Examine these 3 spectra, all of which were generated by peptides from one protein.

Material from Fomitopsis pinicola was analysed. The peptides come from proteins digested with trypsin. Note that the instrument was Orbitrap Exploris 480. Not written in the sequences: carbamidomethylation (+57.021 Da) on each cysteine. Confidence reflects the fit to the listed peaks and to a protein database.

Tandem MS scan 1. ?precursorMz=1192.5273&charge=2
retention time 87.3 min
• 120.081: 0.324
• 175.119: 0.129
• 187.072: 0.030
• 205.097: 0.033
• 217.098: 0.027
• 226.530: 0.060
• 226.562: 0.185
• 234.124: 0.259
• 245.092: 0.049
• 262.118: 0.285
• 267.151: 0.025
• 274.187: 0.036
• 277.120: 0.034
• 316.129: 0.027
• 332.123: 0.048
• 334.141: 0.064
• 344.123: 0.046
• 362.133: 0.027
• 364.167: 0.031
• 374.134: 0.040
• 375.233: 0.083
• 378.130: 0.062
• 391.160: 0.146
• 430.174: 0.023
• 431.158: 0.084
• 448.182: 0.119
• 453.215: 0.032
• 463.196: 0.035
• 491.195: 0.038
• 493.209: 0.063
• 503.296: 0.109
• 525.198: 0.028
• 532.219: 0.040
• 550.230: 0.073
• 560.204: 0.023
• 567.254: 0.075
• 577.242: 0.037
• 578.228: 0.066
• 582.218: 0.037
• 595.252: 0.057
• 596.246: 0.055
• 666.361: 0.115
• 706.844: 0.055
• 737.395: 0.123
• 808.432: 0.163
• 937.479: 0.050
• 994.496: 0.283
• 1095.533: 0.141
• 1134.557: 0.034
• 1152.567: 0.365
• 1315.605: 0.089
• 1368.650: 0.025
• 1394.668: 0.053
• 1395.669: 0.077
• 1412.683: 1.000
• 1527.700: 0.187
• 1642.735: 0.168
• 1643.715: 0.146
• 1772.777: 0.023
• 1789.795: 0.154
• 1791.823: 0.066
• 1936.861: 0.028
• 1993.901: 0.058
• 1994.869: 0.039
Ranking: {"NFEGFFDDPYGTGEAAYQTVR": "99%"}
Marked peaks: 175.119: y1+, 274.187: y2+, 375.233: y3+, 503.296: y4+, 666.361: y5+, 737.395: y6+, 808.432: y7+, 937.479: y8+, 994.496: y9+, 1095.533: y10+, 1152.567: y11+, 1412.683: y13+, 706.844: y13++, 1527.700: y14+, 1642.735: y15+, 1789.795: y16+, 1936.861: y17+, 1993.901: y18+, 262.118: b2+, 391.160: b3+, 448.182: b4+, 595.252: b5+, 1134.557: y11-H2O+, 1394.668: y13-H2O+, 1395.669: y13-NH3+, 1772.777: y16-NH3+, 245.092: b2-NH3+, 374.134: b3-NH3+, 430.174: b4-H2O+, 431.158: b4-NH3+, 577.242: b5-H2O+, 578.228: b5-NH3+, 234.124: a2+, 567.254: a5+, 187.072: int. EG, 205.097: int. GF, 277.120: int. FE, 316.129: int. FEG-H2O, 334.141: int. FEG, 378.130: int. FDD, 525.198: int. FFDD, 120.081: immonium F

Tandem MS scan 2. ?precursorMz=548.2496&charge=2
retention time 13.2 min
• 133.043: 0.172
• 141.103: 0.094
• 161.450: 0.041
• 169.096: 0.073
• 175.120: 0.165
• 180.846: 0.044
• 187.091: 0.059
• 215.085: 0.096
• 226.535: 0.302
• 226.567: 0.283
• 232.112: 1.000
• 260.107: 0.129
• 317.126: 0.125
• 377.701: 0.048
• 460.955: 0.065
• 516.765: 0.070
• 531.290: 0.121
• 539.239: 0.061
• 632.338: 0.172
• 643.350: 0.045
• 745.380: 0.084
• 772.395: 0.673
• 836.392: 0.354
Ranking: {"CVGM[+15.9949]TGAVER": "99%"}
Marked peaks: 175.120: y1+, 531.290: y5+, 632.338: y6+, 836.392: y8+, 260.107: b2+, 317.126: b3+, 772.395: y8-CH4SO+, 133.043: a1+, 232.112: a2+, 539.239: precursor-H2O++

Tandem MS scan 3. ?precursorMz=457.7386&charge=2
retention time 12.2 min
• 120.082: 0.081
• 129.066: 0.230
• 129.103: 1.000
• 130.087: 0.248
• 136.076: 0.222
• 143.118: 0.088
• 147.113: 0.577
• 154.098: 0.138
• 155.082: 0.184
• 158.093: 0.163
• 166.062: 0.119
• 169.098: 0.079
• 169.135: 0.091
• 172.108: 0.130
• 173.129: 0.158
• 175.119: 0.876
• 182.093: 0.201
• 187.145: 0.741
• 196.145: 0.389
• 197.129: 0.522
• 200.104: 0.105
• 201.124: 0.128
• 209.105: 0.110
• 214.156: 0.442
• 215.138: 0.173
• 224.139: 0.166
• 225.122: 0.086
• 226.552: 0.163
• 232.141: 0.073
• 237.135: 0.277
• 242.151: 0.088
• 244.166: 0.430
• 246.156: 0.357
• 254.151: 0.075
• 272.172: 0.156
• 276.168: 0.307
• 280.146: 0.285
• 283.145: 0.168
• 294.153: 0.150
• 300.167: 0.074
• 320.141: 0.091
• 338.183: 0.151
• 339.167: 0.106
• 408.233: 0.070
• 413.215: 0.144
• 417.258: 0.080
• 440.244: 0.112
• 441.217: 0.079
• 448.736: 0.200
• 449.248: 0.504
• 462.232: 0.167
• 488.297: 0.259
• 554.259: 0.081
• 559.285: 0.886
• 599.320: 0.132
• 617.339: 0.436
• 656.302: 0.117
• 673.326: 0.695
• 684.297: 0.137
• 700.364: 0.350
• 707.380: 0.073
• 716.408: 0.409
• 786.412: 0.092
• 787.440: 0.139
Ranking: {"QINPGETR": "99%"}
Marked peaks: 175.119: y1+, 276.168: y2+, 462.232: y4+, 559.285: y5+, 280.146: y5++, 673.326: y6+, 786.412: y7+, 242.151: b2+, 158.093: y1-NH3+, 656.302: y6-NH3+, 224.139: b2-H2O+, 225.122: b2-NH3+, 338.183: b3-H2O+, 339.167: b3-NH3+, 214.156: a2+, 448.736: precursor-H2O++

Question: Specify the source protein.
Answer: Probable beta-glucosidase G (FOMPIDRAFT_98148, S8DUK8, Fomitopsis schrenkii).

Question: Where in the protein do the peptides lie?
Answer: CVGMTGAVER (81-90), NFEGFFDDPYGTGEAAYQTVR (166-186), QINPGETR (734-741).

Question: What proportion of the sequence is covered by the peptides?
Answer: Of the 798 residues in the protein, the peptides cover 39, or 5%.